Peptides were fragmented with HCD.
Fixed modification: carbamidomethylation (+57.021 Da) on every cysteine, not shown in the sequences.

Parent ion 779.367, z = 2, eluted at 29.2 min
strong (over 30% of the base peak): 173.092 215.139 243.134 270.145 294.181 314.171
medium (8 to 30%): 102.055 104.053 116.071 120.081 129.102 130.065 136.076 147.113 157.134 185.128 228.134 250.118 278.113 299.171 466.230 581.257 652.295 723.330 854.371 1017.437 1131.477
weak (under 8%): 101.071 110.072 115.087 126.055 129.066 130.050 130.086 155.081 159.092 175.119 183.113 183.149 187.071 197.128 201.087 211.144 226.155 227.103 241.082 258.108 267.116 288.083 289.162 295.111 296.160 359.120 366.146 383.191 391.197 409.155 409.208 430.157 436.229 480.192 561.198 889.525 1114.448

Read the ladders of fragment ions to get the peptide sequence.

Precursor neutral mass is 1556.719 Da (m/z 779.367, charge state 2+).

For the y series, read from the C-terminus and start from water plus a proton (19.018):
y1 147.113: +128.095 = K
y2 294.181: +147.068 = F
y3 409.208: +115.027 = D
y4 466.230: +57.022 = G
y5 581.257: +115.027 = D
y6 652.295: +71.038 = A
y7 723.330: +71.035 = A
y8 854.371: +131.041 = M
y9 1017.437: +163.066 = Y
y10 1131.477: +114.040 = N
From the final y ion to the full peptide (MH+): 426.25 = a gap of unknown composition

b ladder as read from the N-terminus, with a proton (1.007) as the base:
b2 243.134: +242.127 = tentatively E + L/I, or K + N, order unknown
b3 314.171: +71.037 = A

Joining the ladders at b 314.171 and y 1131.477: 113.09 = L/I

Reading, N- to C-terminus: [gap 242.127]ALNYMAADGDFK (unresolved stretches are given as masses). I and L are not distinguished.

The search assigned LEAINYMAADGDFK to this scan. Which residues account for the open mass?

242.127 = LE (calculated 242.127)
The peptide's calculated mass is 1556.718 Da.

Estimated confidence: confident
Explained peaks:
- 243.13: b2
- 314.17: b3
- 215.14: a2
- 173.09: int EA-CO
- 294.18: y2
- 129.10: y1-H2O
- 466.23: y4
- 723.33: y7
- 854.37: y8
- 157.13: int AI-CO
- 120.08: imm(F)
- 652.30: y6
- 581.26: y5
- 1131.48: y10
- 136.08: imm(Y)
- 1017.44: y9
- 147.11: y1
- 102.06: imm(E)
- 228.13: int IN
- 250.12: int NY-CO
- 278.11: int NY
- 299.17: int AIN
- 104.05: imm(M)
- 185.13: int AI
- 359.12: int ADGD
- 288.08: int DGD
- 409.16: int NYM
- 201.09: int EA
- 258.11: int AAD
- 391.20: y3-H2O
- 187.07: int AD
- 480.19: int NYMA
- 130.09: y1-NH3
- 295.11: int YM
- 296.16: b3-H2O
- 267.12: int YM-CO
- 366.15: int YMA
- 409.21: y3
- 1114.45: y10-NH3